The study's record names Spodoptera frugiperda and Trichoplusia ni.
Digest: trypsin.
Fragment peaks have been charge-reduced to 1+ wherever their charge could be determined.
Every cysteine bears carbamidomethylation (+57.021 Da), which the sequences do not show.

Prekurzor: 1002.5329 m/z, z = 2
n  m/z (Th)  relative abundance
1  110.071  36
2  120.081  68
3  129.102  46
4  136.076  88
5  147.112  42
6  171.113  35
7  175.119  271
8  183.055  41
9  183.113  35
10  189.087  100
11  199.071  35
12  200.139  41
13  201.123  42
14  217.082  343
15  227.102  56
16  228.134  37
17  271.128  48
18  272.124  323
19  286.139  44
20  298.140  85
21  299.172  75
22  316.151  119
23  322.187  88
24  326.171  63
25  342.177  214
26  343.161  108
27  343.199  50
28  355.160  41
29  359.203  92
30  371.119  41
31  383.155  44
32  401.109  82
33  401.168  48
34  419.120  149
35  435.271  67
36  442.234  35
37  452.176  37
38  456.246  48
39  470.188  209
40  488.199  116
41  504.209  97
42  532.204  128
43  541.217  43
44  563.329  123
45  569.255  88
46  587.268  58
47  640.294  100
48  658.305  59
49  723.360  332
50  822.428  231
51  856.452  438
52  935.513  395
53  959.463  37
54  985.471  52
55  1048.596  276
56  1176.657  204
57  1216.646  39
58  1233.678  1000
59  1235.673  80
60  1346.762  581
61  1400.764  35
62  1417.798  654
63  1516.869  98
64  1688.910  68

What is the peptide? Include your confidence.
SEVGDVALGQILVCGAIFR 0.99

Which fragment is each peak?
* 175.119 = y1+
* 322.187 = y2+
* 435.271 = y3+
* 563.329 = y5+
* 723.360 = y6+
* 822.428 = y7+
* 935.513 = y8+
* 1048.596 = y9+
* 1176.657 = y10+
* 1233.678 = y11+
* 1346.762 = y12+
* 1417.798 = y13+
* 1516.869 = y14+
* 1688.910 = y16+
* 217.082 = b2+
* 316.151 = b3+
* 488.199 = b5+
* 587.268 = b6+
* 658.305 = b7+
* 1216.646 = y11-NH3+
* 1400.764 = y13-NH3+
* 199.071 = b2-H2O+
* 298.140 = b3-H2O+
* 355.160 = b4-H2O+
* 470.188 = b5-H2O+
* 569.255 = b6-H2O+
* 640.294 = b7-H2O+
* 189.087 = a2+
* 171.113 = internal VA
* 272.124 = internal VGD
* 286.139 = internal EVG
* 299.172 = internal LGQ
* 343.161 = internal GDVA
* 401.168 = internal EVGD
* 120.081 = F immonium

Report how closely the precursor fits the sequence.
Computed m/z 1002.5328, giving +0.1 ppm error.

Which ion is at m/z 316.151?
Identity of m/z 316.151: b3+ - the first 3 residues (SEV), charge 1+.

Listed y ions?
y1, y2, y3, y5, y6, y7, y8, y9, y10, y11, y12, y13, y14 and y16.

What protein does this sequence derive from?
E2 ubiquitin-conjugating enzyme (SFRICE_004398, A0A2H1VE70, Spodoptera frugiperda), residues 112 to 130 (not unique: other genes encoding it, 2).